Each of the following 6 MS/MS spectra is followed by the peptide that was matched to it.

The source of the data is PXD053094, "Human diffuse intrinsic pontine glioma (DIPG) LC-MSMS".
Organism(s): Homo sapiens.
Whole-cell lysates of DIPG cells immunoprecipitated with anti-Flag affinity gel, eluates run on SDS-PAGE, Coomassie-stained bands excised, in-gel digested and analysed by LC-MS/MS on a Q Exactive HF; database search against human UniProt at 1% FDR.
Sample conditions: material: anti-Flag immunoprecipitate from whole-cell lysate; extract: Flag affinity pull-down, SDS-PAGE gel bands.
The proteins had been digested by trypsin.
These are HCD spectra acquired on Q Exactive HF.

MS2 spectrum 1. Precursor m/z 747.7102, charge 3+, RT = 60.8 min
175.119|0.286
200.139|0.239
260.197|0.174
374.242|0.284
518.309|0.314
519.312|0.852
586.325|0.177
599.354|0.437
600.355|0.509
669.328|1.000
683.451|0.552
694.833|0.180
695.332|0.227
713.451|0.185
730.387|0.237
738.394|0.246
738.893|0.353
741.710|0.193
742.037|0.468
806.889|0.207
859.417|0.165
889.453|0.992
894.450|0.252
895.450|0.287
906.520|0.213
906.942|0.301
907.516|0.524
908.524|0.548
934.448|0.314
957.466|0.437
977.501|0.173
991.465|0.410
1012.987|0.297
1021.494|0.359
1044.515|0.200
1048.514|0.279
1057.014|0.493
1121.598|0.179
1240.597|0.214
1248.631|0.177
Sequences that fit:
1. KAQTSLESQFTDRYPDNLK (0.90)
Chemical formula: C97H153N27O34
Calculated mass: 2240.1073 Da
Matched intensity: 31%
Bonds covered: 8 of 18
Organism: Homo sapiens
Neutral mass: 2240.109 Da
Fragment ions: y2 at 260.20 | y3 at 374.24 | y5 at 586.33 | y13²⁺ at 806.89 | y15²⁺ at 906.94 | y16²⁺ at 957.47 | y17²⁺ at 1021.49 | y18²⁺ at 1057.01 | b2 at 200.14 | b16²⁺ at 934.45 | b17²⁺ at 991.47 | y17-NH3²⁺ at 1012.99 | precursor-H2O³⁺ at 741.71 | precursor-NH3³⁺ at 742.04

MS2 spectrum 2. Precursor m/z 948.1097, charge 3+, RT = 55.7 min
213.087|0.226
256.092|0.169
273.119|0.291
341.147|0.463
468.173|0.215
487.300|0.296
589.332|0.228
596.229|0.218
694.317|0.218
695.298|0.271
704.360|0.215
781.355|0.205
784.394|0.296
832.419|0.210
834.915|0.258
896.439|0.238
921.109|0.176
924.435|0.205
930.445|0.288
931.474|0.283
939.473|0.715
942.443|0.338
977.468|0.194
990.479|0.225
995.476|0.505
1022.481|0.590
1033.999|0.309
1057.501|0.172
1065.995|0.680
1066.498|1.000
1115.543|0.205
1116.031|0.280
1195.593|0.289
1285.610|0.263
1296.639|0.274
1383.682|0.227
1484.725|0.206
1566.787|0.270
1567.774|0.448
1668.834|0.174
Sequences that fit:
1. QGSPDQVSPVSEM[+15.9949]TSTSLYQDKQEGK (0.90)
Chemical formula: C117H188N32O48S
Calculated mass: 2841.2974 Da
Matched intensity: 70%
Bonds covered: 12 of 25
Organism: Homo sapiens
Neutral mass: 2841.307 Da
Fragment ions: y5 at 589.33 | y6 at 704.36 | y7 at 832.42 | y10 at 1195.59 | y11 at 1296.64 | y12 at 1383.68 | y13 at 1484.73 | y16²⁺ at 924.44 | y18²⁺ at 1022.48 | y19²⁺ at 1066.00 | y20²⁺ at 1115.54 | y23²⁺ at 1285.61 | b3 at 273.12 | b10 at 995.48 | y18-CH4SO²⁺ at 990.48 | y19-CH4SO²⁺ at 1034.00 | y19-NH3²⁺ at 1057.50 | b3-NH3 at 256.09 | b5-NH3 at 468.17 | b6-NH3 at 596.23 | b7-H2O at 694.32 | b7-NH3 at 695.30 | b8-H2O at 781.36 | b10-H2O at 977.47 | precursor-NH3³⁺ at 942.44 | internal-PD at 213.09 | internal-PDQ at 341.15 | y19²⁺ 13C at 1066.50

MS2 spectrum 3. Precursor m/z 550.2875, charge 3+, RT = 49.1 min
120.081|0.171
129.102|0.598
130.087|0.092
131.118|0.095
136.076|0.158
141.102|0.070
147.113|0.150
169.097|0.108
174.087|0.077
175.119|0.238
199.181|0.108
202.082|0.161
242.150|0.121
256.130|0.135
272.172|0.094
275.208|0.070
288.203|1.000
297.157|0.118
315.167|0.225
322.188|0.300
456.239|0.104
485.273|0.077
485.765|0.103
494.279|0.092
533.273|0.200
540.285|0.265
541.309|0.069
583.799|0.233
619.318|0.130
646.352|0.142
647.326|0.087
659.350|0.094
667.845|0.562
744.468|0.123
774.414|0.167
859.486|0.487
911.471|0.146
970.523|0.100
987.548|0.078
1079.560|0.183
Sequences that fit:
1. NSLPASPAHQLSSSPR (0.99)
Chemical formula: C69H113N23O24
Calculated mass: 1647.8329 Da
Matched intensity: 46%
Bonds covered: 11 of 15
Organism: Homo sapiens
Neutral mass: 1647.841 Da
Fragment ions: y1 at 175.12 | y2 at 272.17 | y5 at 533.27 | y6 at 646.35 | y7 at 774.41 | y8 at 911.47 | y8²⁺ at 456.24 | y10 at 1079.56 | y10²⁺ at 540.29 | y11²⁺ at 583.80 | y12²⁺ at 619.32 | y13²⁺ at 667.85 | b2 at 202.08 | b3 at 315.17 | b3-H2O at 297.16 | a2 at 174.09 | internal-PA-CO at 141.10 | internal-PA at 169.10 | internal-QL at 242.15 | internal-PAS at 256.13

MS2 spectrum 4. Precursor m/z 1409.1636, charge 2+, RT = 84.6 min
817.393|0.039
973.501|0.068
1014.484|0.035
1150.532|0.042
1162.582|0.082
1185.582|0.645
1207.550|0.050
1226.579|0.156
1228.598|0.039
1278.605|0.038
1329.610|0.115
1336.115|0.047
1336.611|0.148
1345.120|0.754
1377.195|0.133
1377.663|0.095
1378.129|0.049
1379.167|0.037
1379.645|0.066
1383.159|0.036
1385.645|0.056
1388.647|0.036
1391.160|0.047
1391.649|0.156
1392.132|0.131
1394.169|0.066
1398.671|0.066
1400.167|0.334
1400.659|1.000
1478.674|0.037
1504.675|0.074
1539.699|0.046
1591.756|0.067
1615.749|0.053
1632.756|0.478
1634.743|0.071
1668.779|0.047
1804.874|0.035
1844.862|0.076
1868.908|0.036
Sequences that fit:
1. GTKQEEFESIEEALPDTDVLYM[+15.9949]TR (0.90)
Chemical formula: C121H189N29O46S
Calculated mass: 2816.3062 Da
Matched intensity: 32%
Bonds covered: 5 of 23
Organism: Homo sapiens
Neutral mass: 2816.313 Da
Fragment ions: y10 at 1226.58 | y14 at 1668.78 | y16 at 1868.91 | b11 at 1278.61 | b13 at 1478.67 | b14 at 1591.76 | y10-CH4SO at 1162.58 | precursor-H2O²⁺ at 1400.17 | precursor-NH3²⁺ at 1400.66

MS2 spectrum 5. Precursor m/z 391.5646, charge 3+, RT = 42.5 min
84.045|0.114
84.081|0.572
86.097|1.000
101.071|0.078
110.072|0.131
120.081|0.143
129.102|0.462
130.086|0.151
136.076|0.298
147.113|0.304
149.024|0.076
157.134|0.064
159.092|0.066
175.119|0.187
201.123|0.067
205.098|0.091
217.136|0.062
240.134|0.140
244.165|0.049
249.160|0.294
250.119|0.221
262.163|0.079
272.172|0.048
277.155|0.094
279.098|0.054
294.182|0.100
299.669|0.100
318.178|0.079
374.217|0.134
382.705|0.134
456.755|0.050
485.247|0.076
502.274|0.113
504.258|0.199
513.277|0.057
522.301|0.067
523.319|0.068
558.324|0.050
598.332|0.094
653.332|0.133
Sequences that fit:
1. KQTLSLQAQR (0.90)
Chemical formula: C49H89N17O16
Calculated mass: 1171.6673 Da
Matched intensity: 45%
Bonds covered: 4 of 9
Organism: Homo sapiens
Neutral mass: 1171.672 Da
Fragment ions: y1 at 175.12 | y3 at 374.22 | y4 at 502.27 | b5 at 558.32 | y4-NH3 at 485.25 | y5-NH3 at 598.33 | y5-NH3²⁺ at 299.67 | b2-NH3 at 240.13 | b2-H2O²⁺ at 120.08 | imm Q-NH3 at 84.05 | imm K-NH3 at 84.08 | imm L/I at 86.10 | imm Q at 101.07

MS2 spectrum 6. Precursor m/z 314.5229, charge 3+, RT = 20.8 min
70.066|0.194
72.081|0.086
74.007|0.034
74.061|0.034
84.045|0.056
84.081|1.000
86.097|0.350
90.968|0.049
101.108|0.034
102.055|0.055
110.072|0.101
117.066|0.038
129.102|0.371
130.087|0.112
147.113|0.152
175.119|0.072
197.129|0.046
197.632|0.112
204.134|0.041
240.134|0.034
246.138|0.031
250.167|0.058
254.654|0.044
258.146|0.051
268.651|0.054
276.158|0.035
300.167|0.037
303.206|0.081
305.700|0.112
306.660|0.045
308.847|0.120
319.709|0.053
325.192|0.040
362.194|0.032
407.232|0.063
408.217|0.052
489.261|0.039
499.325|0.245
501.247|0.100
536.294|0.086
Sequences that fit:
1. KRGPNIEK (0.90)
Chemical formula: C40H72N14O12
Calculated mass: 940.5454 Da
Matched intensity: 65%
Bonds covered: 3 of 7
Organism: Homo sapiens
Neutral mass: 940.547 Da
Fragment ions: y1 at 147.11 | y1²⁺ at 74.06 | y2 at 276.16 | y7²⁺ at 407.23 | y1-H2O at 129.10 | y1-NH3 at 130.09 | y2-H2O at 258.15 | b3-NH3 at 325.19 | b5-NH3 at 536.29 | b5-NH3²⁺ at 268.65 | a1 at 101.11 | precursor-NH3³⁺ at 308.85 | imm P at 70.07 | imm E-H2O at 84.05 | imm K-NH3 at 84.08 | imm L/I at 86.10 | imm E at 102.06